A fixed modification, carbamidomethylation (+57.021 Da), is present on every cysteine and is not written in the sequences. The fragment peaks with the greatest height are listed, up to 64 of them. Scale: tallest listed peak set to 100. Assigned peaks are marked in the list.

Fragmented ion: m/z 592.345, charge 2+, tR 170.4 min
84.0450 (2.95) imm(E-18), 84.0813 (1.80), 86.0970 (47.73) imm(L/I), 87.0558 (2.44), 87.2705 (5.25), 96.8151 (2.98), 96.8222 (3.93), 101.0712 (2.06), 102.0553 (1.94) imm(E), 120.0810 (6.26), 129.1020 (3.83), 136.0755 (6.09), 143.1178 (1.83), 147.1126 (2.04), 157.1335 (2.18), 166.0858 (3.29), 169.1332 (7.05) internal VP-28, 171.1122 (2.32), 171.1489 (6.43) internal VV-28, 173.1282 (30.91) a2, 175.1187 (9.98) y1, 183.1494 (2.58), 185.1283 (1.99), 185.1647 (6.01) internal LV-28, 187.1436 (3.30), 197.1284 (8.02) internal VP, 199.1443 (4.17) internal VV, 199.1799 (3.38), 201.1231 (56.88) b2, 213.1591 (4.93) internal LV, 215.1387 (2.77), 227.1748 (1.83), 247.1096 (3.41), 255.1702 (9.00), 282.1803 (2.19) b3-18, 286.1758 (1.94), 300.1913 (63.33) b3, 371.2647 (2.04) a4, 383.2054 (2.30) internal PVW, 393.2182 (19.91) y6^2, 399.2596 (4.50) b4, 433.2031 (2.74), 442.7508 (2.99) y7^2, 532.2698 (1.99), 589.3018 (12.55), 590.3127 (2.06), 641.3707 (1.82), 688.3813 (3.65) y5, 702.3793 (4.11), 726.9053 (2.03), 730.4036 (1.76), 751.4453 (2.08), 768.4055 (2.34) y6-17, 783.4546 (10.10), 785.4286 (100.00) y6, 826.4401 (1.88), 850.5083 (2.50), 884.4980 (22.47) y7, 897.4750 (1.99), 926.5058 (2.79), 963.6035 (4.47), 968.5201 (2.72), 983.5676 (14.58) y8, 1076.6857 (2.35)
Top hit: SLVVPVWVER
Reliability: firm
Other contenders: none in contention
Mods: none
Chemical formula: C56H90N14O14
Share of listed intensity explained: 76%
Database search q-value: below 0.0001
Order not shown by the fragments: S1-L2, V6-E9

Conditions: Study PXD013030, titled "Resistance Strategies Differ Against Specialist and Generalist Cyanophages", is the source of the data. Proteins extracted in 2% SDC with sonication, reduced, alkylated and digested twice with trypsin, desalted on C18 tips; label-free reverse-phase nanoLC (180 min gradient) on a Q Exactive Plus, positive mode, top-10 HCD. Sample conditions: organism: Synechococcus; treatment: cyanophage infection. The proteins were cleaved with trypsin. Acquired with HCD fragmentation.